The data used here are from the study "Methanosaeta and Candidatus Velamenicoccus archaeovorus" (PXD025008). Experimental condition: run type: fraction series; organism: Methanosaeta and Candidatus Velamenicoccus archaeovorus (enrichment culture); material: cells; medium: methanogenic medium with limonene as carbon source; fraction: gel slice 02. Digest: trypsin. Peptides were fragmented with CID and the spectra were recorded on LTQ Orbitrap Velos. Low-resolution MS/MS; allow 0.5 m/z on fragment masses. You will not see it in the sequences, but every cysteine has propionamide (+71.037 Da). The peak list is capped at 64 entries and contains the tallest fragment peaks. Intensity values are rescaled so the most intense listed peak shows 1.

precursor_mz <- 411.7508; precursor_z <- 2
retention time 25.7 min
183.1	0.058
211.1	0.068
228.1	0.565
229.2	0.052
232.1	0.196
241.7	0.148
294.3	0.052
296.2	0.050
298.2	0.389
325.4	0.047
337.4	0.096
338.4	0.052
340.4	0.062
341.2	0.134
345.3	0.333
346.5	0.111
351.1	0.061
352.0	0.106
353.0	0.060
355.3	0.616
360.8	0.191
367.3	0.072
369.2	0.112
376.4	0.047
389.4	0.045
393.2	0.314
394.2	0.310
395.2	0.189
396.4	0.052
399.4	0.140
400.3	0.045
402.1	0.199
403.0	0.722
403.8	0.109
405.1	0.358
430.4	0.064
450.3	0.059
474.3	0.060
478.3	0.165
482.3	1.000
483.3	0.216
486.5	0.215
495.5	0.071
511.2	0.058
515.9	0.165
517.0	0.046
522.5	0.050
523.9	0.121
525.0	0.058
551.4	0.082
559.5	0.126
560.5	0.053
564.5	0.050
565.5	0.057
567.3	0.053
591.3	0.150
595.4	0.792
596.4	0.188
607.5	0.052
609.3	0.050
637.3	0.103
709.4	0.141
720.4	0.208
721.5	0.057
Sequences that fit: {"INIHLGR": "secure"}
PTMs: none | Theoretical neutral mass: 821.4872 Da | Precursor mass error: -0.2 ppm | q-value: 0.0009 | Stretches of unproven order: G6-R7
What each peak is:
211.1	b2-NH3
228.1	b2
232.1	y2
241.7	y4^2+
298.2	y5^2+
341.2	b3
345.3	y3
355.3	y6^2+
403.0	precursor-H2O^2+
450.3	a4
478.3	b4
482.3	y4
483.3	y4 isotope
591.3	b5
595.4	y5
596.4	y5 isotope
709.4	y6